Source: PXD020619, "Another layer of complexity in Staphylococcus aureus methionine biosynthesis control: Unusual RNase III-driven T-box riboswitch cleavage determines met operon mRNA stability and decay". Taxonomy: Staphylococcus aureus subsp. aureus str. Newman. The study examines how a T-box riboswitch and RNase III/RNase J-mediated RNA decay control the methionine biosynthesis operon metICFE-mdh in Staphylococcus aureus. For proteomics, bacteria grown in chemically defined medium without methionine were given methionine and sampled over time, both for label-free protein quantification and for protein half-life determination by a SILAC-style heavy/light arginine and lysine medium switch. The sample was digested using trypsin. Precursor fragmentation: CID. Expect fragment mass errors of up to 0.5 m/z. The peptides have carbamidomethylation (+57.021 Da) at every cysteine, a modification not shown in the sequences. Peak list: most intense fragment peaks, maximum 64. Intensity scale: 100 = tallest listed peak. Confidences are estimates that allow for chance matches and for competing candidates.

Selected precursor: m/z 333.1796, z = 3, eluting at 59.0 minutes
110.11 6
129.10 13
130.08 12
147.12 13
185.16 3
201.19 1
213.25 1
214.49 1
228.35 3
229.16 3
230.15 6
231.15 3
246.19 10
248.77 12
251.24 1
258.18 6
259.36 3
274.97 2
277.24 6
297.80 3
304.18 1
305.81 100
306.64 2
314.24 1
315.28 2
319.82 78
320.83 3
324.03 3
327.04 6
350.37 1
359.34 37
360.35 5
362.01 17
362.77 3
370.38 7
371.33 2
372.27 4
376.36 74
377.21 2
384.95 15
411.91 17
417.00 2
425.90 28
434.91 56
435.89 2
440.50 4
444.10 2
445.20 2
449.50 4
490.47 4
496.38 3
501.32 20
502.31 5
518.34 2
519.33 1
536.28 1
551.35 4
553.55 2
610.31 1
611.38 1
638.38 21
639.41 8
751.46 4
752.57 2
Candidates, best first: {"(pyro)-QFWGHLVK": "99%"}
Modifications: cyclisation to pyroglutamate on the N-terminus
Cleavages seen: 7 of 7
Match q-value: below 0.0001
From protein: Probable malate:quinone oxidoreductase 2 (mqo2, P65424)
Precursor neutral mass: 996.517 Da
Residues whose order the peaks leave open: none
Fragment annotation:
110.11 6 immonium H
129.10 13 y1-18
130.08 12 unassigned
147.12 13 y1
185.16 3 unassigned
201.19 1 unassigned
213.25 1 unassigned
214.49 1 unassigned
228.35 3 unassigned
229.16 3 unassigned
230.15 6 unassigned
231.15 3 unassigned
246.19 10 y2
248.77 12 y4^2
251.24 1 unassigned
258.18 6 unassigned
259.36 3 unassigned
274.97 2 unassigned
277.24 6 y5^2
297.80 3 unassigned
304.18 1 unassigned
305.81 100 unassigned
306.64 2 unassigned
314.24 1 unassigned
315.28 2 unassigned
319.82 78 unassigned
320.83 3 unassigned
324.03 3 unassigned
327.04 6 unassigned
350.37 1 unassigned
359.34 37 y3
360.35 5 y3+i
362.01 17 unassigned
362.77 3 unassigned
370.38 7 y6^2
371.33 2 unassigned
372.27 4 unassigned
376.36 74 unassigned
377.21 2 unassigned
384.95 15 unassigned
411.91 17 unassigned
417.00 2 unassigned
425.90 28 unassigned
434.91 56 unassigned
435.89 2 unassigned
440.50 4 unassigned
444.10 2 y7^2
445.20 2 unassigned
449.50 4 unassigned
490.47 4 unassigned
496.38 3 y4
501.32 20 unassigned
502.31 5 unassigned
518.34 2 unassigned
519.33 1 unassigned
536.28 1 unassigned
551.35 4 unassigned
553.55 2 unassigned
610.31 1 unassigned
611.38 1 unassigned
638.38 21 unassigned
639.41 8 unassigned
751.46 4 unassigned
752.57 2 unassigned